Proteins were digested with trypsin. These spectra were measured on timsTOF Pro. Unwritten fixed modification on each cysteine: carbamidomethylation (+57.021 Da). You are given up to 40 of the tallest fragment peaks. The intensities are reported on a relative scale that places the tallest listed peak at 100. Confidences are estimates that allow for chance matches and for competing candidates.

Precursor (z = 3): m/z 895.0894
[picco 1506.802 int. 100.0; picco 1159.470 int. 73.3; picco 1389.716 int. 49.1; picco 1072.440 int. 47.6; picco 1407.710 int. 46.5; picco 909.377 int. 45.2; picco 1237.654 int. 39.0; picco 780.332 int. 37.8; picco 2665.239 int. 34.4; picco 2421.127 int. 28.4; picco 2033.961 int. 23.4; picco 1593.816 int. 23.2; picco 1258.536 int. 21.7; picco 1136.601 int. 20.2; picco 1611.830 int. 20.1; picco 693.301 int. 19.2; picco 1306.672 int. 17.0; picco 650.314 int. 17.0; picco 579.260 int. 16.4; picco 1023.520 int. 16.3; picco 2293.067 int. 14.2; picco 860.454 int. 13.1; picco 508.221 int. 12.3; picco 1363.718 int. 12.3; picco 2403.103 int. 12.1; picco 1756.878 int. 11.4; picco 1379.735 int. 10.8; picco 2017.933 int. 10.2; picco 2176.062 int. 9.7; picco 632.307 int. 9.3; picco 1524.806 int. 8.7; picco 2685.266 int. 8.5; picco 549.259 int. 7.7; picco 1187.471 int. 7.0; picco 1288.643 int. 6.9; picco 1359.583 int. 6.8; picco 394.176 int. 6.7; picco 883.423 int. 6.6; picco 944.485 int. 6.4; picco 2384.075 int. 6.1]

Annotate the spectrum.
{"y3 +SCK": 394.176, "y4 +N": 508.221, "y5 +A": 579.260, "y6 +N": 693.301, "y7 +S": 780.332, "y8 +E": 909.377, "y9 +Y": 1072.440, "y10 +S": 1159.470, "y11 +V": 1258.536, "y12 +T": 1359.583, "y18": 2033.961, "y21 +GTT": 2293.067, "y23 +GA": 2421.127, "b7": 650.314, "b9 +PL": 860.454, "b10 +Y": 1023.520, "b11 +L": 1136.601, "b12 +T": 1237.654, "b15 +STV": 1524.806, "b16 +S": 1611.830, "b21": 2176.062, "y23-H2O": 2403.103, "b7-H2O": 632.307, "b13-H2O": 1306.672, "b14-H2O": 1407.710, "b15-H2O": 1506.802, "b16-H2O": 1593.816, "b17-H2O": 1756.878}

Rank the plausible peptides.
VYGAGTTPLYLTSTVSYESNANSCK
Match probability: 0.99